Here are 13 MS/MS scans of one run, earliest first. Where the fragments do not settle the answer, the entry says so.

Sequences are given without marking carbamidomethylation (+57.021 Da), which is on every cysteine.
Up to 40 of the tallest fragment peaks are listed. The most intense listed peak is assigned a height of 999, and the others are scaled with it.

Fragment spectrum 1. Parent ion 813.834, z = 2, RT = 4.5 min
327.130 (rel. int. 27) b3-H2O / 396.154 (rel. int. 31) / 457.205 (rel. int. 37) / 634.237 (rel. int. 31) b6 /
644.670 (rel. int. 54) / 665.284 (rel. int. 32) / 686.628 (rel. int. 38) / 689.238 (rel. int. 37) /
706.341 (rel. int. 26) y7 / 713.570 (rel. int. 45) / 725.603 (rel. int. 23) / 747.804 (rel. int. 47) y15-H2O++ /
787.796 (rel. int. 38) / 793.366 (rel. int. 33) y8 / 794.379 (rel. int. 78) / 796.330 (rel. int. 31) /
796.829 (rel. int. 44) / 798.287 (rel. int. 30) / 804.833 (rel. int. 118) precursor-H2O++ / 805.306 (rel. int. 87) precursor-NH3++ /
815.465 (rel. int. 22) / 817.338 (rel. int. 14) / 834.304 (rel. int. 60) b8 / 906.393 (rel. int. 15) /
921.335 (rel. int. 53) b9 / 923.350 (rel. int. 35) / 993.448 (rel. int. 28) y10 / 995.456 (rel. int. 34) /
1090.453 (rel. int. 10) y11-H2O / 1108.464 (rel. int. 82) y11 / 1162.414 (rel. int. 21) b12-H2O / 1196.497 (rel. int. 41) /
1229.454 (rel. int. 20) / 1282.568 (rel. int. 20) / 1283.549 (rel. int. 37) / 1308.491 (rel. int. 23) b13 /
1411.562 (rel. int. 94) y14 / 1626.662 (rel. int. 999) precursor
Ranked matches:
#1 NTESSDAESGDSKDGK | 90%

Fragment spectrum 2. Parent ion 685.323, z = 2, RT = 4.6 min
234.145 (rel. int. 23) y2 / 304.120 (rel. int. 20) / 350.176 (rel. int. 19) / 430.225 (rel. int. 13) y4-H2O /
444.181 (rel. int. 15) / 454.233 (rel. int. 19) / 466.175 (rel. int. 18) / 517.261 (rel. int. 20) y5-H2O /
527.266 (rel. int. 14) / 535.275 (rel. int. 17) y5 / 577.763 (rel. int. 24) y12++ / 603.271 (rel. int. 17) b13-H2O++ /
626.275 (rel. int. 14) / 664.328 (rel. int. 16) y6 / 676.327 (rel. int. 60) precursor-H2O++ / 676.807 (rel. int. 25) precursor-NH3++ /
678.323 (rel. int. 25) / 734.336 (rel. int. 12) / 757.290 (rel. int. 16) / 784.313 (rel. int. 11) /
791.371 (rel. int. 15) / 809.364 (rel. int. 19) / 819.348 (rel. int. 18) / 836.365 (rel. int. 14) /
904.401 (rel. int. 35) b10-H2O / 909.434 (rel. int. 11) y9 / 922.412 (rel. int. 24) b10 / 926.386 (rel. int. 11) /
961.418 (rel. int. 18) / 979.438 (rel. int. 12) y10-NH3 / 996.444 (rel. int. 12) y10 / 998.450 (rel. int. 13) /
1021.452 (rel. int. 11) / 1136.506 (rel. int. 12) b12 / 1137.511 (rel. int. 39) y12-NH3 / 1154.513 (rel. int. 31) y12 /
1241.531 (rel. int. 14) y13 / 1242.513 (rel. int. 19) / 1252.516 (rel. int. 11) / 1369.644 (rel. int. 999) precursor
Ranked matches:
#1 KSTGSTGSESVDSK | 99%

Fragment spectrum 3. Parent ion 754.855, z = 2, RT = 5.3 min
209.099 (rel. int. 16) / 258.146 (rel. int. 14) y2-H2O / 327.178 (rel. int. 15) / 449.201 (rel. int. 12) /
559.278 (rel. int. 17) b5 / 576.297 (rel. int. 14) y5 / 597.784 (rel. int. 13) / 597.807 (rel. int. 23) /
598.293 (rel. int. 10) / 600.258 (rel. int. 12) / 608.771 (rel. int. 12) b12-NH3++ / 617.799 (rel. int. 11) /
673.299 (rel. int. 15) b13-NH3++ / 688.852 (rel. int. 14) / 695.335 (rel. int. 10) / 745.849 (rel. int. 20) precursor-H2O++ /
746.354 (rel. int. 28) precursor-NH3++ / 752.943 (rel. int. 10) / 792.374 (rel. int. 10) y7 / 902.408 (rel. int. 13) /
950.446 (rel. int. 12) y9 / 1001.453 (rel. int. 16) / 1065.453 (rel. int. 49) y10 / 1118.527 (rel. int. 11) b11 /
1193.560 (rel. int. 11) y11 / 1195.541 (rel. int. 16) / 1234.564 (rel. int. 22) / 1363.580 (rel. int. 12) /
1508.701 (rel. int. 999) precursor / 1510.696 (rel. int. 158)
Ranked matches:
#1 DTVKDSASEKGDEK | 90%

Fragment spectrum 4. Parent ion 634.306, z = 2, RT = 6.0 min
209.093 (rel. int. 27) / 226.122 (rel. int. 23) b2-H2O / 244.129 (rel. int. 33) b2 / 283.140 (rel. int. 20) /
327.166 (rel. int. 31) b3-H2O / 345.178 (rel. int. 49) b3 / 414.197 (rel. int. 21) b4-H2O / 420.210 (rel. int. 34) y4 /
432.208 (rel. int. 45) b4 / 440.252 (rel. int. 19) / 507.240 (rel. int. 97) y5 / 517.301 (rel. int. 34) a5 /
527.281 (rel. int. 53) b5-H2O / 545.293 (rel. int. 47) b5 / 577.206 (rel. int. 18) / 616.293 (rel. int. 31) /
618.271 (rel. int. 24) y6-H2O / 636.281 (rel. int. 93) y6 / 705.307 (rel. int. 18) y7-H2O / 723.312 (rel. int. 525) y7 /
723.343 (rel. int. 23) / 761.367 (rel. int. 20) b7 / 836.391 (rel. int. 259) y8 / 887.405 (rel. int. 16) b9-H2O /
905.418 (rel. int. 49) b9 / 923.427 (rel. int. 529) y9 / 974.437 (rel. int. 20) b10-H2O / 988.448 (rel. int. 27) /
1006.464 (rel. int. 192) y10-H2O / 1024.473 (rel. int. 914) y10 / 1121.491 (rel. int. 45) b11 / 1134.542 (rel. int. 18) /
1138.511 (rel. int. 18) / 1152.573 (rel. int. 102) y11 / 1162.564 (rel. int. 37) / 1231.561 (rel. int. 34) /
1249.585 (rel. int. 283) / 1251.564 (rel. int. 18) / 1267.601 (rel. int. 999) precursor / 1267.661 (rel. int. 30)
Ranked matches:
#1 DKTSISESGSEK | 99%

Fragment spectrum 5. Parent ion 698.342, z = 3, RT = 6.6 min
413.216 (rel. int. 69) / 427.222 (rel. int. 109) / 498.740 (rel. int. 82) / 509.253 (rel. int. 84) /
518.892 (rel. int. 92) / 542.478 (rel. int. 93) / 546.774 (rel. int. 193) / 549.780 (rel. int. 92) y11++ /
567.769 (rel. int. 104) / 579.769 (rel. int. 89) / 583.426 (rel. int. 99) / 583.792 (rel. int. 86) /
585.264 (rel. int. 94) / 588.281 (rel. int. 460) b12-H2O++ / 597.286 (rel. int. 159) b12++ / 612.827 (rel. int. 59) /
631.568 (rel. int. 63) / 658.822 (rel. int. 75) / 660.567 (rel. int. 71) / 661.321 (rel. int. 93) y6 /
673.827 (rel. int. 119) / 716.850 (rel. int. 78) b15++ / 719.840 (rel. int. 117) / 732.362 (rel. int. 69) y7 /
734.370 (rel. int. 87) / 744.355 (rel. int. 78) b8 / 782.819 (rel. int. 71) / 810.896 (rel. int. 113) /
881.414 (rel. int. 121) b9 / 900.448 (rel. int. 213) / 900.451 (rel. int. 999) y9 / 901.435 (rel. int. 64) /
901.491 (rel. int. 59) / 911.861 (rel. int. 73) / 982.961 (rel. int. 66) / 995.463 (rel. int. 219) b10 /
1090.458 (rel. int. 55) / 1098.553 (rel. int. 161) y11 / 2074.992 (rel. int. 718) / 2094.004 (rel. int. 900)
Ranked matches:
#1 GASSRPTSHNPTPAASQPSSR | 90%

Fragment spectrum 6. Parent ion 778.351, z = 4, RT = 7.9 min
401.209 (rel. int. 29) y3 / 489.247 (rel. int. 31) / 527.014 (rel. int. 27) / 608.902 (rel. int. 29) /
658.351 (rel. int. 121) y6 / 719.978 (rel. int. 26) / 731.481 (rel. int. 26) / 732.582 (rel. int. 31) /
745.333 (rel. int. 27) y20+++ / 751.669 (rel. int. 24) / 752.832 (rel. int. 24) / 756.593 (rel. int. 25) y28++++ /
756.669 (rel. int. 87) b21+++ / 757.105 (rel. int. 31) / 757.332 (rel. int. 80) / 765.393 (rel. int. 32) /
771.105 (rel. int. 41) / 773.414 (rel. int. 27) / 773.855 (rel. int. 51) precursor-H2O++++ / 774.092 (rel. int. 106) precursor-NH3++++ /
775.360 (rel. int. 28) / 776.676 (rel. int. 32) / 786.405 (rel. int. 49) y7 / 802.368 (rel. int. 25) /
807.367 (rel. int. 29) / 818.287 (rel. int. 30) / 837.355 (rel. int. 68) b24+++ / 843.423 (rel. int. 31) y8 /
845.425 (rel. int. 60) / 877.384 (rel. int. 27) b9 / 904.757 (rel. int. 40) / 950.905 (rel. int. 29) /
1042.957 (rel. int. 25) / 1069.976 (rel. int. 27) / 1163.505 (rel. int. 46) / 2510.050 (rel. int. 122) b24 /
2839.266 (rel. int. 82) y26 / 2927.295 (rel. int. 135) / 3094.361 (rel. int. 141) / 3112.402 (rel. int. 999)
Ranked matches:
#1 SPSEGPHQGPGQDHEREEQGQGQGLSPER | 90%

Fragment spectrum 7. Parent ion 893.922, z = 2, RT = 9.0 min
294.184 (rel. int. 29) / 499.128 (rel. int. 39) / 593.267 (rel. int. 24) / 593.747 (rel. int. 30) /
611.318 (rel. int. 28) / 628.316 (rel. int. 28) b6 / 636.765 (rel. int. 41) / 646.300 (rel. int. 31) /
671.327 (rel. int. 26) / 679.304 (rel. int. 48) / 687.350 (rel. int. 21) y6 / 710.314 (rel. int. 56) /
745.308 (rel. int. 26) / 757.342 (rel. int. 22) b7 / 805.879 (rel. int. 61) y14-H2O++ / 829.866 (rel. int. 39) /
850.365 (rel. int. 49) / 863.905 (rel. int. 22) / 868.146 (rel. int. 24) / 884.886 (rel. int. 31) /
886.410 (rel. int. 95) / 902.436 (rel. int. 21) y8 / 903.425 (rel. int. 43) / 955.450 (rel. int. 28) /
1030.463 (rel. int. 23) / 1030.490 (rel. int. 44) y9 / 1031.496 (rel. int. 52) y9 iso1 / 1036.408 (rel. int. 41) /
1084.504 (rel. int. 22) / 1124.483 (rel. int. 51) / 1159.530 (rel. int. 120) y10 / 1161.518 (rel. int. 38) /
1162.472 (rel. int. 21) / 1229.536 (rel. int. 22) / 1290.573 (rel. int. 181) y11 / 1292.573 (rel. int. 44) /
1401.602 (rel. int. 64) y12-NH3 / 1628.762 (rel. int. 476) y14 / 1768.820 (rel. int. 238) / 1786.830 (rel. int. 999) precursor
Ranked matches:
#1 GTPIQMEQSQQSTHSK | 90%

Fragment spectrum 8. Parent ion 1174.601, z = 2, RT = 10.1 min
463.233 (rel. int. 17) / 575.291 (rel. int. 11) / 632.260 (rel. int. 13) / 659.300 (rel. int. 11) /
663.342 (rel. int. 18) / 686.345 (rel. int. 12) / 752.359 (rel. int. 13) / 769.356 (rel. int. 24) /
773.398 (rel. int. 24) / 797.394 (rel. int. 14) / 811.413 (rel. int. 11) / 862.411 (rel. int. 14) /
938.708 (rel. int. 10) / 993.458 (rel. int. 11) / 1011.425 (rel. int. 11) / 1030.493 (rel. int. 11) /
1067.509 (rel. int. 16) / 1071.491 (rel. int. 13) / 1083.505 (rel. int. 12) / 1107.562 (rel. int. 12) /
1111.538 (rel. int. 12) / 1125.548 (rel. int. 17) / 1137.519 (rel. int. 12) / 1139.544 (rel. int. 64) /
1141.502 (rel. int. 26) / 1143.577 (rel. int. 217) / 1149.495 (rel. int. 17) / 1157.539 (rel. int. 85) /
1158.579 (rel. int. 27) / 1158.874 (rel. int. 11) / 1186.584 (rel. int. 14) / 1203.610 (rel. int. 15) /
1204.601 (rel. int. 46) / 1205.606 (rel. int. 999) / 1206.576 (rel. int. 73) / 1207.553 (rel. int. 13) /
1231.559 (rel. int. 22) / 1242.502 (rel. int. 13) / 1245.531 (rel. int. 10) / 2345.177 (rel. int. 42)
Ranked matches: no confident match

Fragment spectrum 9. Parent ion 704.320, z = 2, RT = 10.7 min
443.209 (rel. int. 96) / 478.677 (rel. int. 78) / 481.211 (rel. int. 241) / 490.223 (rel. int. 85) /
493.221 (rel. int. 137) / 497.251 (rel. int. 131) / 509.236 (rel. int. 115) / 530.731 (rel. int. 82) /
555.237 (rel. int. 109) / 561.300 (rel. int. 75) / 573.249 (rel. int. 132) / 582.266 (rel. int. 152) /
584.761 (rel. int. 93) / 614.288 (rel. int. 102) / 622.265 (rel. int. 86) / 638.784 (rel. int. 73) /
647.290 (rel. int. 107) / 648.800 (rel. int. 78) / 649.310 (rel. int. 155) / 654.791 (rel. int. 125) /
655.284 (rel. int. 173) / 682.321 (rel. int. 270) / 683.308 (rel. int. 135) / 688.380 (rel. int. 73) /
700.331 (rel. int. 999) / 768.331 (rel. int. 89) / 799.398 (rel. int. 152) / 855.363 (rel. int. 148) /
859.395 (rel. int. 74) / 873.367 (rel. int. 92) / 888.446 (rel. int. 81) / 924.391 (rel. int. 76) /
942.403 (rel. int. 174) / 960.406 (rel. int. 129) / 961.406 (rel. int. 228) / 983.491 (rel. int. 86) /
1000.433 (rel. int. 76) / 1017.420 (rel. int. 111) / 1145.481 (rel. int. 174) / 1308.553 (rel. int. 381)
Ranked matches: not identified

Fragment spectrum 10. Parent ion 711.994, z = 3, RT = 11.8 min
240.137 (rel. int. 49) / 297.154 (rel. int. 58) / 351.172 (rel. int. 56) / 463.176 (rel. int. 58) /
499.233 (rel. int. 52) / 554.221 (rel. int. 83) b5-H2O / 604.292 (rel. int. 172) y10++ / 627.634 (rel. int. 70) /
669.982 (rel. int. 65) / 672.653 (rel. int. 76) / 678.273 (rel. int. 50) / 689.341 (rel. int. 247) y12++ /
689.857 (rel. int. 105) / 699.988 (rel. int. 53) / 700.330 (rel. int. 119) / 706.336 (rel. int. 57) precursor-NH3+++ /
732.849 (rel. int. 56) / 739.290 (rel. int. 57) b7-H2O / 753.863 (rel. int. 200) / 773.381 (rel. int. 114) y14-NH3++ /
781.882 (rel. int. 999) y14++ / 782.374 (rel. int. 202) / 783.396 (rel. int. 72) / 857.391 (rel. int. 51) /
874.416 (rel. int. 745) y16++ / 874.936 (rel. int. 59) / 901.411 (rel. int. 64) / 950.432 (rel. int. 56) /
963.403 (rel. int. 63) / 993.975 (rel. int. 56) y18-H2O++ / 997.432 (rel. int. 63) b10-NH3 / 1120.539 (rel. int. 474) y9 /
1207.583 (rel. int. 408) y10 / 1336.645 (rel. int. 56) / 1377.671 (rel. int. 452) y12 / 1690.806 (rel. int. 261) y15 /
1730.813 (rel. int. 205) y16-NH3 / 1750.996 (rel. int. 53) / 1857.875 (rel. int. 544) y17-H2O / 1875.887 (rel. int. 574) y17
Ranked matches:
#1 EEQGQGQGLSPERVEDYGR | 90%

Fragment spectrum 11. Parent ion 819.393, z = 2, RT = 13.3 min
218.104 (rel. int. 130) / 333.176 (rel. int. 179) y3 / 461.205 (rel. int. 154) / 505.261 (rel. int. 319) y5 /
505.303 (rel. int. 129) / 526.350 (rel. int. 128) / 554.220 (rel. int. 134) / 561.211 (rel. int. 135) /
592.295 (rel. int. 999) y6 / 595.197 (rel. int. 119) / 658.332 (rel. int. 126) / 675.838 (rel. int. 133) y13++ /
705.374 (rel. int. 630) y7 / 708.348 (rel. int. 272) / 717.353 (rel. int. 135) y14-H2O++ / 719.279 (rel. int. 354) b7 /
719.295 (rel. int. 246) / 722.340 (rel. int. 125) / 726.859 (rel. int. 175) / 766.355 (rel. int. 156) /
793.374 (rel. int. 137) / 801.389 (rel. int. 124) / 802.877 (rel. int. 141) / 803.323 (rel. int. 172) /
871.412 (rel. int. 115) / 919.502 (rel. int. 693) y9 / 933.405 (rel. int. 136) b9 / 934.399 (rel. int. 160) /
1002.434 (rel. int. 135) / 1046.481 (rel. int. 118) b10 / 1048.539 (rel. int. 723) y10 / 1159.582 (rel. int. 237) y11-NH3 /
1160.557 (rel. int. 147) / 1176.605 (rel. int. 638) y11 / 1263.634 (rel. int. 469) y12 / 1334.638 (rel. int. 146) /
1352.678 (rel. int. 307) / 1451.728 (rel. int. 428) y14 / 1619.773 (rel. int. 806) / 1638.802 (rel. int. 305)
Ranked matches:
#1 DATSSQETLLSTAADK | 99%

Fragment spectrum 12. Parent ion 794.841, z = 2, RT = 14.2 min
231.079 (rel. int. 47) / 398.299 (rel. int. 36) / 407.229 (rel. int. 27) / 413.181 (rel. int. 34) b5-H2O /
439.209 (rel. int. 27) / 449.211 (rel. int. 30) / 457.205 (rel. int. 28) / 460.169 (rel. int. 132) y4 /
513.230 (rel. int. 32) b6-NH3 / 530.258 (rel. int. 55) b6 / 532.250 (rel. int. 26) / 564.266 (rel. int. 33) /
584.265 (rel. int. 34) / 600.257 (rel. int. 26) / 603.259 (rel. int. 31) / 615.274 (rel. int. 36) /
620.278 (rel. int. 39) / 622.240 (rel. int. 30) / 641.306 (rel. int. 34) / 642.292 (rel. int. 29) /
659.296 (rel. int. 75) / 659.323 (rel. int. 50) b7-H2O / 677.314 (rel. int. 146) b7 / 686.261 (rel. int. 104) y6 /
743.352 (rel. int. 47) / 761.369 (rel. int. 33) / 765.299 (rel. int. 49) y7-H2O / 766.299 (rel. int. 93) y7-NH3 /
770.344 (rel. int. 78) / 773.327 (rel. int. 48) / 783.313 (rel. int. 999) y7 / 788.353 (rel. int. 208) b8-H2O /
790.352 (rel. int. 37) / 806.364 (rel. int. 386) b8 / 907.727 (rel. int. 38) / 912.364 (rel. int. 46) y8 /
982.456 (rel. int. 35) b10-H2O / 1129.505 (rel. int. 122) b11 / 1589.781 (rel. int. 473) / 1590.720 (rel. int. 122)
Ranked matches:
#1 QGGTSVFEPPEPDDN | 90%

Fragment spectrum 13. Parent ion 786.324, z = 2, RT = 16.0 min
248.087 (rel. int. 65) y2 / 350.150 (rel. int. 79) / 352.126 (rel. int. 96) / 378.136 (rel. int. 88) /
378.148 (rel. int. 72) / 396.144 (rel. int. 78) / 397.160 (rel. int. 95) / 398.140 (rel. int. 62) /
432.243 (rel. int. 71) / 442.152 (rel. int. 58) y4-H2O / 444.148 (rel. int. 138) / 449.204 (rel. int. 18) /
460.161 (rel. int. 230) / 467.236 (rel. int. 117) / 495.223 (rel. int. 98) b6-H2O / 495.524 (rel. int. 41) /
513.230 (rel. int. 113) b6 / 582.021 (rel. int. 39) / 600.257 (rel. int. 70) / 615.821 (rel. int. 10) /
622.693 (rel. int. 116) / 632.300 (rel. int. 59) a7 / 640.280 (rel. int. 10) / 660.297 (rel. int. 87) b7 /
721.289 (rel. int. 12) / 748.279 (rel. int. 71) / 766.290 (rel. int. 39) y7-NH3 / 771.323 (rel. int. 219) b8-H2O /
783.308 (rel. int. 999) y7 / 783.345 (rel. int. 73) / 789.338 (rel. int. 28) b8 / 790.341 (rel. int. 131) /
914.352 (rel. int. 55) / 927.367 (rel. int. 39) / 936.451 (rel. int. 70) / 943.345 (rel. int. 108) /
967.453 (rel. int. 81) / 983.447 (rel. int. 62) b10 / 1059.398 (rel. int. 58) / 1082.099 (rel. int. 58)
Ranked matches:
#1 [-17.0265]-QGGTSVFEPPEPDDN | 90%

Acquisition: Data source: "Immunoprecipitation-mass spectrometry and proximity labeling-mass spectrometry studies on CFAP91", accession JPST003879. The sample was taken from Mus musculus. The study asks which proteins interact with or lie close to the radial spoke 3 protein CFAP91 in mouse testis and sperm. Testis lysates from wild-type mice and from Cfap91 knockout mice rescued with a CFAP91-BioID2-3xFLAG transgene were immunoprecipitated with anti-FLAG. Sperm from the same genotypes were biotin-labelled and streptavidin pull-downs were analysed by LC-MS/MS. Conditions of this sample: method: nanoLC-MS/MS, timsTOF Pro. The peptides come from proteins digested with trypsin.